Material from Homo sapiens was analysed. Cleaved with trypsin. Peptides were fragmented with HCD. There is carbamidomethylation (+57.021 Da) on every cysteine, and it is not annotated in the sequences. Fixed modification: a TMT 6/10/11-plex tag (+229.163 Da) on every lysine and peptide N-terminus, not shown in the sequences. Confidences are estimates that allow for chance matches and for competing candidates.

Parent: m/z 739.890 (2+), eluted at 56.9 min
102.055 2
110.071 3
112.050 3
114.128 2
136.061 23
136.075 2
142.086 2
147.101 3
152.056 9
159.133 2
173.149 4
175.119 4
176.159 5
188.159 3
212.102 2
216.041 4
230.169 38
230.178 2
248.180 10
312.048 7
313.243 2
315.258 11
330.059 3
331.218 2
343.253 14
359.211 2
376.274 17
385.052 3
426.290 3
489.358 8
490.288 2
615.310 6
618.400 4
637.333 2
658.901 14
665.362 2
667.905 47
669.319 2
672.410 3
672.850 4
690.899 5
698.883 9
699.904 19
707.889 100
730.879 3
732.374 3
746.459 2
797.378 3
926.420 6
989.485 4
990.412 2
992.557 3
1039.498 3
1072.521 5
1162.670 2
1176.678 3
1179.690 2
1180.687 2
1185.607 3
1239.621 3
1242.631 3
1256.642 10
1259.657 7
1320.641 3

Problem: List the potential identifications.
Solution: LM(+15.99)Y(+79.97)QELK
Posterior probability: 0.99

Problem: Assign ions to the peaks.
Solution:
  707.889 precursor-CH4SO 2+
  230.169 cleaved tag
  376.274 y1
  343.253 b1
  315.258 a1
  489.358 y2
  926.420 b5-CH4SO
  1072.521 y6-CH4SO
  690.899 precursor-H3PO4 2+
  618.400 y3
  216.041 Imm-Y(ph)
  989.485 y5
  1039.498 b6-CH4SO
  426.290 b2-CH4SO
  797.378 b4-CH4SO
  730.879 precursor-H2O 2+
  990.412 b5
  102.055 Imm-E
  746.459 y4
  136.075 Imm-Y
  669.319 b3-CH4SO
  490.288 b2

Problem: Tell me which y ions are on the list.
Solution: y1, y2, y3, y4 and y5.

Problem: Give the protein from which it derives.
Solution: 5'-3' exonuclease PLD3 (PLD3, Q8IV08), residues 5 to 11.